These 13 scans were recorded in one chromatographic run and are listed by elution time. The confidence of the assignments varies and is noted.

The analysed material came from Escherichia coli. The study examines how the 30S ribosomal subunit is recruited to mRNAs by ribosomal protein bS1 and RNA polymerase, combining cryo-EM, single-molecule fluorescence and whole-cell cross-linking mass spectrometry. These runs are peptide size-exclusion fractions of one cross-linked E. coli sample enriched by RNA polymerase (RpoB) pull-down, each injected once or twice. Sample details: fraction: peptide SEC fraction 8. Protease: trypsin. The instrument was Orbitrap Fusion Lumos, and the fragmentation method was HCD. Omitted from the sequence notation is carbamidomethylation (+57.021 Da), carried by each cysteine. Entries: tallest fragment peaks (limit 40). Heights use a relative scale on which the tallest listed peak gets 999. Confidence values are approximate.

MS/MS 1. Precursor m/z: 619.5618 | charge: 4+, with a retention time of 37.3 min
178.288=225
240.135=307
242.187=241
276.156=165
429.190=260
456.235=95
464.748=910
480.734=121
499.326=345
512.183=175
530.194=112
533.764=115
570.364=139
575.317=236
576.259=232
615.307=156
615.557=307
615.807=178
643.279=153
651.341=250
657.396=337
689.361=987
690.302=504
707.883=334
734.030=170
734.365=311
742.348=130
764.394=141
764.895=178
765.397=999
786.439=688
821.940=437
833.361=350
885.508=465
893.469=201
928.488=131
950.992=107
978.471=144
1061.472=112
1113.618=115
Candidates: {"HGYAFNE(+14.02)LDLGKREPVTEEEK": "good"}
Assigned peaks: {"765.397": "y13(2+)", "690.302": "b6", "821.940": "y14(2+)", "833.361": "b7", "707.883": "y12(2+)", "734.365": "y6", "615.557": "parent-NH3(4+) isotope", "429.190": "b4", "651.341": "y11(2+)", "576.259": "b5", "893.469": "y15(2+)", "615.807": "parent-NH3(4+) 2nd isotope", "734.030": "b19(3+)", "276.156": "y2", "615.307": "parent-NH3(4+)", "480.734": "y8(2+)", "1061.472": "b9"}

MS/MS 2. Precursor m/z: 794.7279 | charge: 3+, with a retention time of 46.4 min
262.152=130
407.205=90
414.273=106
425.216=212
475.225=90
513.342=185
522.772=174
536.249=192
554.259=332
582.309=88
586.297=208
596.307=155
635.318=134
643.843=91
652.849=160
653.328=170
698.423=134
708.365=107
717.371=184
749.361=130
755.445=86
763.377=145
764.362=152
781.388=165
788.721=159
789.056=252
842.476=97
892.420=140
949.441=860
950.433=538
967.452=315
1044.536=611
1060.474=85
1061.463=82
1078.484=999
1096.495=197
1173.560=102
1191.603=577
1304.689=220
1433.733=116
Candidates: no confident match

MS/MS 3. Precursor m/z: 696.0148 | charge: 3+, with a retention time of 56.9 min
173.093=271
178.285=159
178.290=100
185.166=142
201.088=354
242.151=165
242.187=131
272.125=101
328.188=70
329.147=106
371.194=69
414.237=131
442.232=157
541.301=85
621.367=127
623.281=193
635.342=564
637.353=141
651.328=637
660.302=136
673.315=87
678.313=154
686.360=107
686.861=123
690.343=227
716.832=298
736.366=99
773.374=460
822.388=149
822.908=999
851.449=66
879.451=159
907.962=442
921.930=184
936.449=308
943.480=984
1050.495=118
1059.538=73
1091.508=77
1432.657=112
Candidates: {"AEAGIVISASHNPFYDN(-17.03)GIK": "fair"}
Assigned peaks: {"822.908": "y15(2+)", "943.480": "y18(2+)", "773.374": "y14(2+)", "907.962": "y17(2+)", "201.088": "b2", "936.449": "y8", "716.832": "y13(2+)", "173.093": "a2", "690.343": "parent-NH3(3+)", "242.151": "int AGI", "879.451": "y16(2+)", "442.232": "b5", "242.187": "y2-H2O", "414.237": "y4", "1050.495": "y9", "1432.657": "y13", "329.147": "b4", "272.125": "b3", "673.315": "y12(2+)", "541.301": "b6", "371.194": "int EAGI"}

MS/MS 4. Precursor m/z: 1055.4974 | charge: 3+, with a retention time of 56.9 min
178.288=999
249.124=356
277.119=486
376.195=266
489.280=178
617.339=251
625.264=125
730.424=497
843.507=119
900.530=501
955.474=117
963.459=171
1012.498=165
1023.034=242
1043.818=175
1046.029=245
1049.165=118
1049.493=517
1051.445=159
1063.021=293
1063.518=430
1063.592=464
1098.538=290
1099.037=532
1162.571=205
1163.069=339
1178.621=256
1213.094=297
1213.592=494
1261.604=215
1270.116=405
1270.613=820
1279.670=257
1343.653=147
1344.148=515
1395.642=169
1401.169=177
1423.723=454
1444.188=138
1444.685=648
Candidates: {"FESNFNTQATNRNTDGSTDYGILQINSR at M+1": "tentative", "FESNFN(+0.98)TQATNRNTDGSTDYGILQINSR": "speculative", "FESN(+0.98)FNTQATNRNTDGSTDYGILQINSR": "speculative"}
Assigned peaks for the first candidate: {"1270.613": "y23(2+) isotope", "1444.685": "y26(2+) isotope", "1099.037": "y20(2+) isotope", "1049.493": "parent-NH3(3+)", "1344.148": "y24(2+) isotope", "900.530": "y8", "730.424": "y6", "1213.592": "y22(2+) isotope", "277.119": "b2", "1063.592": "y9", "1423.723": "y13", "1063.518": "y19(2+) isotope", "1270.116": "y23(2+)", "249.124": "a2", "1163.069": "y21(2+) isotope", "1213.094": "y22(2+)", "1063.021": "y19(2+)", "1098.538": "y20(2+)", "376.195": "y3", "1279.670": "y11", "1178.621": "y10", "617.339": "y5", "1261.604": "y23-NH3(2+)", "1162.571": "y21(2+)", "489.280": "y4", "1012.498": "y18(2+)", "1343.653": "y24(2+)", "1444.188": "y26(2+)", "625.264": "b5", "843.507": "y7", "1049.165": "parent-H2O(3+)", "955.474": "y17(2+)"}

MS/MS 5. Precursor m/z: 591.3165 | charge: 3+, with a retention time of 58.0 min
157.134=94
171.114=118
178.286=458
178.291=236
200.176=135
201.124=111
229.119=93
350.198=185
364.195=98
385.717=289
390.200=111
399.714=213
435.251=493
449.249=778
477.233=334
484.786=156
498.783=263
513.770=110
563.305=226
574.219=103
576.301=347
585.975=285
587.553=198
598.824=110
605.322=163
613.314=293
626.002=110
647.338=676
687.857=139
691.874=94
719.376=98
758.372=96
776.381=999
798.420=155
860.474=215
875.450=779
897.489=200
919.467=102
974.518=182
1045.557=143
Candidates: {"M(+15.99)NKE(-18.01)ILAVVEAVSNEK": "good"}
Assigned peaks: {"776.381": "y7", "875.450": "y8", "449.249": "b8(2+)", "647.338": "y6", "576.301": "y5", "477.233": "y4", "498.783": "b9(2+)", "563.305": "b10(2+)", "399.714": "b7(2+)", "897.489": "b8", "974.518": "y9", "798.420": "b7", "1045.557": "y10", "171.114": "int AV", "201.124": "int VE-CO", "390.200": "y3", "598.824": "b11(2+)", "364.195": "b6(2+)", "758.372": "y7-H2O", "691.874": "b13(2+)", "229.119": "int VE"}

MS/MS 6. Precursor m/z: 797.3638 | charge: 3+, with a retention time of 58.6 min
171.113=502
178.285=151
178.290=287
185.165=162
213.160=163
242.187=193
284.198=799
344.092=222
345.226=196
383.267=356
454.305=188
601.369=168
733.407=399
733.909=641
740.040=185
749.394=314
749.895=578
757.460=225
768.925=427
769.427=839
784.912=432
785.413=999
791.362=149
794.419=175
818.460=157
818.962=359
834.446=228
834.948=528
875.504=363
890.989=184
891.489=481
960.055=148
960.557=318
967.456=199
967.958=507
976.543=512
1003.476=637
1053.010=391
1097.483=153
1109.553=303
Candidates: no reliable match

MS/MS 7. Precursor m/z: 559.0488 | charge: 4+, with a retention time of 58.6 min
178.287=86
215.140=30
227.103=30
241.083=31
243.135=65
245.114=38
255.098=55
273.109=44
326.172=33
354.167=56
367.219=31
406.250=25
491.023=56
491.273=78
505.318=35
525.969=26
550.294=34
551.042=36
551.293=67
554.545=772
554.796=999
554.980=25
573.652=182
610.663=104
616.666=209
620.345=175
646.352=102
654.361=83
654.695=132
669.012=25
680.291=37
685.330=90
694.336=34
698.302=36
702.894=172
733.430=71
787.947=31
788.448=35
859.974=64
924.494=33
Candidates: {"E(+14.02)EIEGSGILSKDDIIDVMKK": "tentative", "EE(+14.02)IEGSGILSKDDIIDVMKK": "tentative"}
Assigned peaks for the first candidate: {"554.796": "parent-NH3(4+)", "554.545": "parent-H2O(4+)", "616.666": "y17(3+)", "573.652": "y16(3+)", "620.345": "y5", "702.894": "y12(2+)", "654.695": "y18(3+) isotope", "646.352": "y11(2+)", "685.330": "b13-H2O(2+)", "654.361": "y18(3+)", "491.273": "y18(4+) isotope", "733.430": "y6", "243.135": "int EI", "859.974": "y16(2+)", "491.023": "y18(4+)", "255.098": "b2-H2O", "273.109": "b2", "245.114": "a2", "698.302": "b7-H2O", "788.448": "y14(2+) isotope", "505.318": "y4", "694.336": "b13(2+)", "924.494": "y17(2+)", "367.219": "y6(2+)", "787.947": "y14(2+)", "215.140": "int EI-CO", "406.250": "y3"}

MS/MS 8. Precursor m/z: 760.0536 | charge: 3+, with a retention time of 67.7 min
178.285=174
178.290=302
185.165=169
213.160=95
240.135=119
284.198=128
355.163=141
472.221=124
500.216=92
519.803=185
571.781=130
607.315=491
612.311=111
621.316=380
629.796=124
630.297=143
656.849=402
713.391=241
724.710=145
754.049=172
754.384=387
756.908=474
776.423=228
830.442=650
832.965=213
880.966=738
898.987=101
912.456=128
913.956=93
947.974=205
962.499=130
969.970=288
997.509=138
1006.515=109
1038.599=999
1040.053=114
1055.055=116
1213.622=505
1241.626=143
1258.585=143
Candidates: {"D(-18.01)GISYTFSIVPNALGKDDEVR": "speculative", "DGIS(-18.01)YTFSIVPNALGKDDEVR": "speculative"}
Assigned peaks for the first candidate: {"880.966": "y16(2+)", "830.442": "y15(2+)", "1213.622": "y11", "607.315": "y11(2+)", "756.908": "y14(2+)", "656.849": "y12(2+)", "754.384": "parent-NH3(3+)", "713.391": "y13(2+)", "754.049": "parent-H2O(3+)", "185.165": "int IV-CO", "355.163": "b4", "997.509": "y18-NH3(2+)", "962.499": "y17(2+)", "240.135": "a3", "213.160": "int IV", "500.216": "b5-H2O"}

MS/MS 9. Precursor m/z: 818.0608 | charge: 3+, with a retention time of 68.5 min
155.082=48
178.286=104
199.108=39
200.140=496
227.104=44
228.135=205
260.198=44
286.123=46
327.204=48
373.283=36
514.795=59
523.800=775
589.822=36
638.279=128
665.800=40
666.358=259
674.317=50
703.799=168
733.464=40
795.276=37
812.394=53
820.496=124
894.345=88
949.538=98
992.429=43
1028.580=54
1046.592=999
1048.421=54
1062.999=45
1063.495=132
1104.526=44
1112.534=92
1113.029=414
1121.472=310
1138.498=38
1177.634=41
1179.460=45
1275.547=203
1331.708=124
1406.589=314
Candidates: {"NIVDGN(-17.03)HQMEPGMPESFNVLLK": "tentative", "NIVDGNHQ(-17.03)MEPGMPESFNVLLK": "speculative"}
Assigned peaks for the first candidate: {"1046.592": "y9", "523.800": "y9(2+)", "200.140": "a2", "1113.029": "y20(2+)", "1406.589": "b13", "1121.472": "b10", "666.358": "y12(2+)", "228.135": "b2", "1275.547": "b12", "703.799": "b13(2+)", "1063.495": "y19(2+)", "638.279": "b12(2+)", "820.496": "y7", "1331.708": "y12", "949.538": "y8", "514.795": "y9-H2O(2+)", "1028.580": "y9-H2O", "812.394": "parent-NH3(3+)", "674.317": "int PESFNV", "155.082": "int PG", "327.204": "b3", "286.123": "int PGM", "260.198": "y2", "227.104": "int EP", "992.429": "b9", "1177.634": "y10", "733.464": "y6", "199.108": "int EP-CO", "373.283": "y3"}

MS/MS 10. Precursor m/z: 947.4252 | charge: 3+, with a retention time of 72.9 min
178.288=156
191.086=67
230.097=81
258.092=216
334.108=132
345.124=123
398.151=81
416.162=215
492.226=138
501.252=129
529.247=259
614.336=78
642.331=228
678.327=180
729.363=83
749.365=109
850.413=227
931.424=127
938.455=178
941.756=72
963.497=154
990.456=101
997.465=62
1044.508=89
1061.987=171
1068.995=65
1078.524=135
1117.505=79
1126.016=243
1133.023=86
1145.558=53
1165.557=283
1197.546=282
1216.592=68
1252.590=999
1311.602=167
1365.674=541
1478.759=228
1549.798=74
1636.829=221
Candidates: none found

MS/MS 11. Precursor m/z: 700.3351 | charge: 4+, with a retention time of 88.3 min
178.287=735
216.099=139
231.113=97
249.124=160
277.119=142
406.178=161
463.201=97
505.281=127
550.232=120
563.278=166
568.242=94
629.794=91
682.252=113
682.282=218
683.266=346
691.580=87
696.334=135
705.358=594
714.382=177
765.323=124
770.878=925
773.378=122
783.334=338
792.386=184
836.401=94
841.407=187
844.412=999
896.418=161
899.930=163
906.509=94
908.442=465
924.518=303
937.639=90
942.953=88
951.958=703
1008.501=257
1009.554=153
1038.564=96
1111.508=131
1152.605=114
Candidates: not identified

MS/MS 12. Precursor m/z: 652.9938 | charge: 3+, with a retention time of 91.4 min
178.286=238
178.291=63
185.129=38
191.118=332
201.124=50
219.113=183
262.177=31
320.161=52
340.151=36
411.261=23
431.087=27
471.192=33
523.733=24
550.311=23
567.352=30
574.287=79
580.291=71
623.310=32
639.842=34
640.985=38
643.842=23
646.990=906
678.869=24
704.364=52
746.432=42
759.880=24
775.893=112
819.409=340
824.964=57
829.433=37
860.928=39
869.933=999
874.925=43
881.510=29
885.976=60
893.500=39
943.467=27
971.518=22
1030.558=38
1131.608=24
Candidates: {"AFTSE(+14.02)EFTHFLE(+14.02)ELTK": "tentative", "AFTSE(+14.02)EFTHFLEE(+14.02)LTK": "tentative", "AFTSE(+14.02)EFTHFLEELTK(+14.02)": "speculative"}
Assigned peaks for the first candidate: {"869.933": "y14(2+)", "646.990": "parent-H2O(3+)", "819.409": "y13(2+)", "191.118": "a2", "219.113": "b2", "775.893": "y12(2+)", "580.291": "y14(3+)", "320.161": "b3", "704.364": "y11(2+)", "746.432": "y6", "893.500": "y7", "860.928": "y14-H2O(2+)", "1030.558": "y8", "639.842": "y10(2+)", "943.467": "y15(2+)", "1131.608": "y9", "523.733": "b9-H2O(2+)"}

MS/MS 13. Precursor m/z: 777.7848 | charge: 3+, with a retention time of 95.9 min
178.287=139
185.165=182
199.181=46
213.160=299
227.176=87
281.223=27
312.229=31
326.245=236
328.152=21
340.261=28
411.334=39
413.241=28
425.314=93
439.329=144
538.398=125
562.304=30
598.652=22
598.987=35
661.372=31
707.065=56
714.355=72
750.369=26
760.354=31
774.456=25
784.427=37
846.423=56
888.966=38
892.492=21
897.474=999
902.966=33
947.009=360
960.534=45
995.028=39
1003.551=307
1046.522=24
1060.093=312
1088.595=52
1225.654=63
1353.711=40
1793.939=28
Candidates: {"VLIIVPETLQHQWLVE(+14.02)MLR": "fair"}
Assigned peaks: {"897.474": "y14(2+)", "947.009": "y15(2+)", "1060.093": "y17(2+)", "1003.551": "y16(2+)", "213.160": "b2", "326.245": "b3", "185.165": "a2", "439.329": "b4", "538.398": "b5", "227.176": "int LI", "1225.654": "y9", "707.065": "y17(3+)", "1088.595": "y8", "199.181": "int LI-CO", "960.534": "y7", "1353.711": "y10", "411.334": "a4", "888.966": "y14-NH3(2+)", "784.427": "y12(2+)", "661.372": "y5", "562.304": "y4", "340.261": "int LII", "1793.939": "y14", "774.456": "y6", "328.152": "int PET"}